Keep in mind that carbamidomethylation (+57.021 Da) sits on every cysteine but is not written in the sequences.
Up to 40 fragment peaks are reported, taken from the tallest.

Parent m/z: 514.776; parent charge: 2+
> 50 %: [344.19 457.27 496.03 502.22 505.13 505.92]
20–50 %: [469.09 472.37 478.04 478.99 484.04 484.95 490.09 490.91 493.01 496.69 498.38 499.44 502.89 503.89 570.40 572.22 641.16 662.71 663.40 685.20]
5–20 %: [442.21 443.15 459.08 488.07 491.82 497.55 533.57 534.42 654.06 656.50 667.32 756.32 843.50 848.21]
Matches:
- GGASDALLYR(+6) (99%)
Calculated mass: 1027.5394 Da; Intensity explained: 28%; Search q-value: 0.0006; Neutral mass: 1027.537 Da; Residues the ladder does not order: G1-A3, D5-A6, Y9-R10
Peak annotations:
344.19 y2
457.27 y3
459.08 b6
505.92 prec-H2O^2
570.40 y4
572.22 b7
667.32 b8-H2O
685.20 b8
756.32 y6
843.50 y7

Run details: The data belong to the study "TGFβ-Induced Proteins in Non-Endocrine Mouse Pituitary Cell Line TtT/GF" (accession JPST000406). Organism of origin: Mus musculus. The study asks which proteins are induced by TGFβ in the mouse pituitary cell line TtT/GF, which has folliculostellate and pericyte-like properties. SILAC was used: vehicle-treated cells in light medium were mixed with heavy-labelled cells treated with TGFβ or with the TGFβ receptor I inhibitor SB431542, in three experiments, with fractionated samples measured twice. The sample: strain: TtT/GF; material: cultured cells; silac mix: vehicle (light) and TGFβ (heavy); fraction: fraction 14. Protease for the digest: trypsin. For these measurements the instrument was LTQ Orbitrap. MS2 resolution: low (0.5 m/z tolerance).